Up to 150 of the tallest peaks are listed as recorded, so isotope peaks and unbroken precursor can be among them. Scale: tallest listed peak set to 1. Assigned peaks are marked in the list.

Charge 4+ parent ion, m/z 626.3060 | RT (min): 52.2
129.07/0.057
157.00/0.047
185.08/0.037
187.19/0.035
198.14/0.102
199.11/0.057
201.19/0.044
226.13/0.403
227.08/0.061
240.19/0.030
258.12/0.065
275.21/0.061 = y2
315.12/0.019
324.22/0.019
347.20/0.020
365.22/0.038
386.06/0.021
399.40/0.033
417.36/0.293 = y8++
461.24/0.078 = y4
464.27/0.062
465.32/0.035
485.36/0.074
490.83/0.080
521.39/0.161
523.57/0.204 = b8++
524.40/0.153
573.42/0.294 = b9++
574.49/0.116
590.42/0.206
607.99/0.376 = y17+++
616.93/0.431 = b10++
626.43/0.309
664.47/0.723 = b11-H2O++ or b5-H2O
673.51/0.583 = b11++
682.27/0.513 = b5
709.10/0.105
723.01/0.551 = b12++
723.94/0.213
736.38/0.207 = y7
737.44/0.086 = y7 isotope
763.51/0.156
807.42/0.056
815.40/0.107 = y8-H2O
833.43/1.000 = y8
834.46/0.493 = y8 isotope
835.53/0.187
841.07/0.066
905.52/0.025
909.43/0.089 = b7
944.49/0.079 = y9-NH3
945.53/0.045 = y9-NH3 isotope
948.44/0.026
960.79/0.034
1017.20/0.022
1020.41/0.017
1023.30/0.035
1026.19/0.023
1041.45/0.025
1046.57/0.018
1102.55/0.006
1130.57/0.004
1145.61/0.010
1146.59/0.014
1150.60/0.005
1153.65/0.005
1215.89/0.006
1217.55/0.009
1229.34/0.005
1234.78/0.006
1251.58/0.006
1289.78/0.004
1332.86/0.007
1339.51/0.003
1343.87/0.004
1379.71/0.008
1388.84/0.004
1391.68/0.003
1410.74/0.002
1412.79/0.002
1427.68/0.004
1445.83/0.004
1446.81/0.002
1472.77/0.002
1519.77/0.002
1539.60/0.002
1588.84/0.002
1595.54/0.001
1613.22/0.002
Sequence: RENFC(diox)NIHVSLVPQPSSTGEQK - moderate, 80%
Precursor neutral mass: 2501.195 Da

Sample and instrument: Species: Homo sapiens. Experimental condition: strain: HEK293T; material: cells; extract: GFP-Trap immunoprecipitate, on-bead tryptic digest. Cleaved with trypsin. For these measurements the instrument was Orbitrap Fusion and fragmentation was done by HCD. Fragment masses are of low resolution, good to about 0.5 m/z.